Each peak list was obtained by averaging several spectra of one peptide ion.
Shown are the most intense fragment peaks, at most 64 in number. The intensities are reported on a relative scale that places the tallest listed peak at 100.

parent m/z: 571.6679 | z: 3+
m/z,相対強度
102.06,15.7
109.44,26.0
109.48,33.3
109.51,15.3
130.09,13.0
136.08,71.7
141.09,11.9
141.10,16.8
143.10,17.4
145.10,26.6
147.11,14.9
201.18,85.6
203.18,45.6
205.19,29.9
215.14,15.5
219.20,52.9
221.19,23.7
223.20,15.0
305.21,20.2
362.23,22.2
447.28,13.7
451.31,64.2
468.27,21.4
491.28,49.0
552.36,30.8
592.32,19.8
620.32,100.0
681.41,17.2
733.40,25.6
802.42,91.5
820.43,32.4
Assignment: (+304.21)-GEELSVIETK(+304.21) (very strong, 99%)
Elemental formula: C61[13C]14H129N17[15N]2O25 | Calculated monoisotopic mass: 1711.9817 Da | Bond coverage: 8 of 9 | Protein: Magnesium-chelatase subunit ChlI-2, chloroplastic (CHLI2, Q5XF33) | Position in protein: 162-171
Fragment assignments: immonium E 102.06 | whole tag 305.21 | b1 362.23 | y5²⁺ 447.28 | y1 451.31 | b2 491.28 | y2 552.36 | a3 592.32 | b3 620.32 | y3 681.41 | b4 733.40 | b5-H2O 802.42 | b5 820.43

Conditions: The sample was taken from Arabidopsis thaliana. Note that fragmentation was by HCD.